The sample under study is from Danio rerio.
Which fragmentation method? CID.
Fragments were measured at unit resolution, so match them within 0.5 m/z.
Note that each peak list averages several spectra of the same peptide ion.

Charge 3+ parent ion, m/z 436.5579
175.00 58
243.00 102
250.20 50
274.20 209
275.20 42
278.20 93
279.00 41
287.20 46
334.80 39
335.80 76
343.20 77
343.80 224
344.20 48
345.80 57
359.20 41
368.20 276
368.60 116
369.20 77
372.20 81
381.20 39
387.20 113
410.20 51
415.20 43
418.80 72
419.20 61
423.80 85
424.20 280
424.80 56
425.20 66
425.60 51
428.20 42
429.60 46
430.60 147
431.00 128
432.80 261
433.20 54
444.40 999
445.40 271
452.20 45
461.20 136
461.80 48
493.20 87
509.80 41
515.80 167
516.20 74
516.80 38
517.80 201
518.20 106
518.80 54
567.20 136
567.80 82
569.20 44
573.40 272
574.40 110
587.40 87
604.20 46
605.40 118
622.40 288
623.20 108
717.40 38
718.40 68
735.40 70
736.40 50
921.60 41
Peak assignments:
y(2) +VR 274.20
y(3) +L 387.20
y(4) +G 444.40
y(5) +E 573.40
y(6)^2+ +L 343.80
y(10)^2+ 515.80
b(2) +NY 278.20
b(5) +SGA 493.20
b(6) +E 622.40
b(7) +L 735.40
b(7)^2+ 368.20
b(8)^2+ +E 432.80
b(9) +G 921.60
b(9)^2+ 461.20
b(10)^2+ +L 517.80
b(11)^2+ +V 567.20
b(7)-18 717.40
b(8)-18^2+ 423.80
a(2) 250.20
precursor-18^3+ 430.60
y(4) 13C 445.40
y(5) 13C 574.40
Rank 1: NYSGAELEGLVR
Conf.: 99%
Lower-ranked matches: -
Modified residues: none; Calculated monoisotopic mass: 1306.6517 Da; Intensity explained: 60%; Order not fixed by the main ion series: N1-Y2, S3-A5